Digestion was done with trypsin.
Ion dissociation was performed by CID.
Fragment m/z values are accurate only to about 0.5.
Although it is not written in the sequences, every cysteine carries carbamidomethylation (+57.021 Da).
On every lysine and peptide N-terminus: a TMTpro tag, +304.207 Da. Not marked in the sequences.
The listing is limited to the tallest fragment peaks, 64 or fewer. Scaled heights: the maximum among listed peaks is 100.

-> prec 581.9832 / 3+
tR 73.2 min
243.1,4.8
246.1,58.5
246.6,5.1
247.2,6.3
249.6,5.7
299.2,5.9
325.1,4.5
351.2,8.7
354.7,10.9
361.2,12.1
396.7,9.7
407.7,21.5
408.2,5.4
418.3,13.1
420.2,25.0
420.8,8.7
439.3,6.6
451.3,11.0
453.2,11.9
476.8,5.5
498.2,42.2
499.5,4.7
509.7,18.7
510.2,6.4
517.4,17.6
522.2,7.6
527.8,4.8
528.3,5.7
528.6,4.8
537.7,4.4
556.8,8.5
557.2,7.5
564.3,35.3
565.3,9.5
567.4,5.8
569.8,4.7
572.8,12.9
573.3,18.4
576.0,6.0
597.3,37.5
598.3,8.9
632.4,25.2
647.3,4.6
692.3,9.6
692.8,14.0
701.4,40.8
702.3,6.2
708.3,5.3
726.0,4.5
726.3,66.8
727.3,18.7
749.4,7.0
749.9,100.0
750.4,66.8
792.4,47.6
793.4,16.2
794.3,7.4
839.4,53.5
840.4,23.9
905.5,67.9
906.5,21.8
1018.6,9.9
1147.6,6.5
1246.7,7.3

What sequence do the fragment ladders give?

Converting the precursor at m/z 581.9832 (3+) to neutral mass gives 1742.928 Da.

The y ladder begins at 19.018 (water plus a proton) and is read from the C-terminus:
y2 246.1: +227.1 = perhaps A + R, or L/I + N, or Q + V (order unknown)
y3 361.2: +115.1 = D
y4 498.2: +137.0 = H
y5 597.3: +99.1 = V
y6 726.3: +129.0 = E
y7 839.4: +113.1 = L/I
From the last y ion to the whole peptide (MH+): 904.5 = a gap of unknown composition

b series (read from the N-terminus; start 1.007, a proton):
b1 418.3: +417.3 = L/I with the terminal +304.21
b2 517.4: +99.1 = V
b3 632.4: +115.0 = D
b4 792.4: +160.0 = C(+57.02)
b5 905.5: +113.1 = L/I
b6 1018.6: +113.1 = L/I
b7 1147.6: +129.0 = E
b8 1246.7: +99.1 = V

The steps fix LVDCLLEVHD[gap 227.1], where a mass stands for residues that they leave open. Each L may be isoleucine.

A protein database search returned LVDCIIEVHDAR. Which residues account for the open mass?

227.1 Da is AR, whose residues add up to 227.138.
Total: 1742.931 Da calculated, 1742.928 Da from the precursor.

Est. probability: 99%
Matched peaks: 749.9: b10 2+ | 905.5: b5 | 726.3: y6 | 246.1: y2 | 839.4: y7 | 792.4: b4 | 498.2: y4 | 597.3: y5 | 632.4: b3 | 420.2: y7 2+ | 840.4: y7 M+1 | 906.5: b5 M+1 | 727.3: y6 M+1 | 509.7: b6 2+ | 517.4: b2 | 793.4: b4 M+1 | 692.8: b9 2+ | 418.3: b1 | 361.2: y3 | 453.2: b5 2+ | 354.7: y6-H2O 2+ | 1018.6: b6 | 396.7: b4 2+ | 598.3: y5 M+1 | 556.8: y9 2+ | 1246.7: b8 | 1147.6: b7 | 299.2: y5 2+ | 249.6: y4 2+ | 476.8: y8 2+ | 708.3: y6-H2O